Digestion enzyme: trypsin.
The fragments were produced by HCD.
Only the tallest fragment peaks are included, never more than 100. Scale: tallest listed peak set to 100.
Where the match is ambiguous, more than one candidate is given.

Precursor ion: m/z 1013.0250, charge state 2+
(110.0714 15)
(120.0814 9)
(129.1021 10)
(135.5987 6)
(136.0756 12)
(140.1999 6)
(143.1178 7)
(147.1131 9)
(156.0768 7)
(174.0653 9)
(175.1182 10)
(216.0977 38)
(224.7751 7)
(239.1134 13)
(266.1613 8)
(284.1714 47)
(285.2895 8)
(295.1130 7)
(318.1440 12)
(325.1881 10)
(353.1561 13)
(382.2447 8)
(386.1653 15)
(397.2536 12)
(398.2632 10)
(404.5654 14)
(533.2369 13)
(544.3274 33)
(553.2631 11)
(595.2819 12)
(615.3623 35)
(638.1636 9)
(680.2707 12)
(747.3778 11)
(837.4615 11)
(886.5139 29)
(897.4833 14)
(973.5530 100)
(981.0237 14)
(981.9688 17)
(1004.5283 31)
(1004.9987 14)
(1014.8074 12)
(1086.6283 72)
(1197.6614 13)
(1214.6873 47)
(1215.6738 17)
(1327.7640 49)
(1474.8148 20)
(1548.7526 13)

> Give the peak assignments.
{"110.0714": "H immonium", "120.0814": "F immonium", "129.1021": "y(1)-H2O", "147.1131": "y(1)", "216.0977": "b(2)", "266.1613": "y(2)-H2O", "284.1714": "y(2)", "295.1130": "int(FM(ox))", "386.1653": "b(4)-H2O", "397.2536": "y(3)", "533.2369": "b(5)-H2O", "544.3274": "y(4)", "615.3623": "y(5)", "680.2707": "b(6)-H2O", "886.5139": "y(8)", "973.5530": "y(9)", "981.0237": "prec-CH4SO++", "1004.5283": "prec-NH3++", "1086.6283": "y(10)", "1197.6614": "y(11)-NH3", "1214.6873": "y(11)", "1327.7640": "y(12)", "1474.8148": "y(13)"}

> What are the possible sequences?
TNTSFM(ox)LQLSSALAFLHK
Certainty: 99%